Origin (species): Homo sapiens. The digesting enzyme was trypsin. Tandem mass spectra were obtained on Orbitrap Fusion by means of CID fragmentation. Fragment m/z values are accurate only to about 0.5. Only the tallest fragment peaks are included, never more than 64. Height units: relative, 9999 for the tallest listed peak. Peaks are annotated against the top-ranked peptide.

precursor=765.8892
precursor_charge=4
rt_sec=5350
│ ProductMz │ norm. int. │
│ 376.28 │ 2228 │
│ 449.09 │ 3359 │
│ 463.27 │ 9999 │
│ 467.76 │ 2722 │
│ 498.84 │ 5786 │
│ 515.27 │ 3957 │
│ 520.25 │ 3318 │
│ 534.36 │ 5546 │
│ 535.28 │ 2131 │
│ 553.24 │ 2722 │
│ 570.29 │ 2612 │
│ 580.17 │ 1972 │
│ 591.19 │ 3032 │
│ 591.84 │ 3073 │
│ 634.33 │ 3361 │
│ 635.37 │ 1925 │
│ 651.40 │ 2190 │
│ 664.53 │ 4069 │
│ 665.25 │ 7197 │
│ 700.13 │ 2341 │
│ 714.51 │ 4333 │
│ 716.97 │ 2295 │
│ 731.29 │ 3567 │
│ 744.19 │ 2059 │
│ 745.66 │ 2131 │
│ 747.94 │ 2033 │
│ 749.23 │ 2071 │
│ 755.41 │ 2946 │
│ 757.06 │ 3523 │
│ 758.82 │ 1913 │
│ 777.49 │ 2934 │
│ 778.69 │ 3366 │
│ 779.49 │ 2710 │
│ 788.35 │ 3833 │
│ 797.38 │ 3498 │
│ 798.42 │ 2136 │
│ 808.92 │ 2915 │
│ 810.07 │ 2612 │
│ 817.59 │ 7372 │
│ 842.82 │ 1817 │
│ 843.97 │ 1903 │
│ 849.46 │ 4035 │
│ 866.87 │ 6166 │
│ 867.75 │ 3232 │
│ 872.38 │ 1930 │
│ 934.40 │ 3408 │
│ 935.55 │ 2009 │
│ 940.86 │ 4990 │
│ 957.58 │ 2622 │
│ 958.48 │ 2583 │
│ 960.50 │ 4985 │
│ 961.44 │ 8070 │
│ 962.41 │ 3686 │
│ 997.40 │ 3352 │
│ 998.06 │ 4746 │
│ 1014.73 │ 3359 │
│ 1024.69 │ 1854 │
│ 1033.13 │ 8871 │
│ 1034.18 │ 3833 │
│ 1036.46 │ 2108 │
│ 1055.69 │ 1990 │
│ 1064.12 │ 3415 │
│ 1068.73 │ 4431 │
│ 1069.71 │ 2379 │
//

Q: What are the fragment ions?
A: 376.28 is y1 +K(+229.16); 463.27 is y2 +S; 520.25 is y3 +G; 634.33 is y4 +N; 797.38 is y5 +Y; 934.40 is y6 +H; 467.76 is y6++; 817.59 is y12++; 866.87 is y13++ +V; 940.86 is y14++ +F; 997.40 is y15++ +N; 1033.13 is y16++ +A; 1068.73 is y17++ +A; 777.49 is y19+++ +GH; 515.27 is b3 +(+229.16)-GID; 731.29 is b5 +SE; 788.35 is b6 +G; 498.84 is b8++ +HA; 534.36 is b9++ +A; 591.19 is b10++ +N; 714.51 is b12++ +FV; 778.69 is b13++ +E; 1014.73 is b17++; 1064.12 is b18++ +V; 798.42 is y5 13C; 935.55 is y6 13C

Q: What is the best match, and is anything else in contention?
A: (+229.16)-GIDSEGHAANFVETEQIVHYNGSK(+229.16)
ID confidence: 99%

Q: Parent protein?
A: Phosphatidylinositol-3-phosphatase SAC1 (SACM1L, Q9NTJ5), residues 227 to 250.

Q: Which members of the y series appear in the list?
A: y1, y2, y3, y4, y5, y6, y12, y13, y14, y15, y16, y17 and y19.